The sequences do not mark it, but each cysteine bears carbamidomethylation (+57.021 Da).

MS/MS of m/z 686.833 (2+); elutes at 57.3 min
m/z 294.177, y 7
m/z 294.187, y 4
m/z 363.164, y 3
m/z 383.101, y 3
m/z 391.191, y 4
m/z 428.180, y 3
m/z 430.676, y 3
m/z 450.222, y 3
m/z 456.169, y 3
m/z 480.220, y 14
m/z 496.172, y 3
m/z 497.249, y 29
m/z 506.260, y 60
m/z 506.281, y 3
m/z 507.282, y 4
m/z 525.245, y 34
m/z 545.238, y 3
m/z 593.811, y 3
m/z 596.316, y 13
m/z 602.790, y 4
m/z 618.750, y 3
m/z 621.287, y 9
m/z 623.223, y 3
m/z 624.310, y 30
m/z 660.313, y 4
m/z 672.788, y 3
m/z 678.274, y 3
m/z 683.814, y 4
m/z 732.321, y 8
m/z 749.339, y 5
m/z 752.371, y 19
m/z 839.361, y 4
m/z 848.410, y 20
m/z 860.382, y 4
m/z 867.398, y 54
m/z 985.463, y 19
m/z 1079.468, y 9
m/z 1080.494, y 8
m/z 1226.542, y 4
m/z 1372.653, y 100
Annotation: 294.177 y2 | 391.191 y3-H2O | 456.169 internal-QDPD | 480.220 internal-HVQD | 497.249 a4 | 506.260 y4 | 525.245 b4 | 596.316 a5 | 621.287 y5 | 624.310 b5 | 732.321 y6-NH3 | 749.339 y6 | 752.371 b6 | 848.410 y7 | 867.398 b7 | 985.463 y8 | 1079.468 b9 | 1226.542 b10 | 1372.653 p
ID: [Gln->pyro-Glu]-QYLHVQDPDFK
Probability: 99%
Formula: C64H89N15O19
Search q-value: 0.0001
Neutral mass: 1371.651 Da

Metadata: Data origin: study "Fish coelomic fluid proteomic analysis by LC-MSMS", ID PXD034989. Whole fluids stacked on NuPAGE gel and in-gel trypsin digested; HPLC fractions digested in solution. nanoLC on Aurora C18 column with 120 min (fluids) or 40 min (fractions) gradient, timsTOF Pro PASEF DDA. Proteolysis was carried out with trypsin. Data were collected on timsTOF Pro.